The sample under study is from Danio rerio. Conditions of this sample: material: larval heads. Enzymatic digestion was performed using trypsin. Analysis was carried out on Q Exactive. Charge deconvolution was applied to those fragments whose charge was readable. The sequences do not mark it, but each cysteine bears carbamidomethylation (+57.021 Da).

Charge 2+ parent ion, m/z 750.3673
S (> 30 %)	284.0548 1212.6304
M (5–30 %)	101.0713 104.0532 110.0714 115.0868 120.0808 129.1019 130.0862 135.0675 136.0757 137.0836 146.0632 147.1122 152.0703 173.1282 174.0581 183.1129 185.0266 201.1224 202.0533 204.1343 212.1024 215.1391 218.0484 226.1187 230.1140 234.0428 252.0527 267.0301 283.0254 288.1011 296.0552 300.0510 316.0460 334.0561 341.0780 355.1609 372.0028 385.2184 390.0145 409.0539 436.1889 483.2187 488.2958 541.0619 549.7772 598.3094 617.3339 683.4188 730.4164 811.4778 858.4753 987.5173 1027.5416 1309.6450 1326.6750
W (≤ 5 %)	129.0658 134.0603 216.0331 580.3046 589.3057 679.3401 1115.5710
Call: (ac)-MNPQEQLEQRGK - high, 99%
Modified residues: acetylation on the N-terminus; Theoretical neutral mass: 1498.7198 Da; Matched intensity: 35%; Organism: Danio rerio; Measured neutral mass: 1498.720 Da
Identified fragments: 1212.6304: y10 | 987.5173: y8 | 174.0581: b1 | 355.1609: internal-PQE | 147.1122: y1 | 129.1019: y1-H2O | 617.3339: y5 | 488.2958: y4 | 730.4164: y6 | 146.0632: a1 | 101.0713: imm. Q | 1326.6750: y11 | 1309.6450: y11-NH3 | 858.4753: y7 | 598.3094: y10-NH3 2+ | 204.1343: y2 | 130.0862: y1-NH3 | 104.0532: imm. M | 483.2187: internal-PQEQ | 549.7772: y9-NH3 2+ | 288.1011: b2 | 1115.5710: y9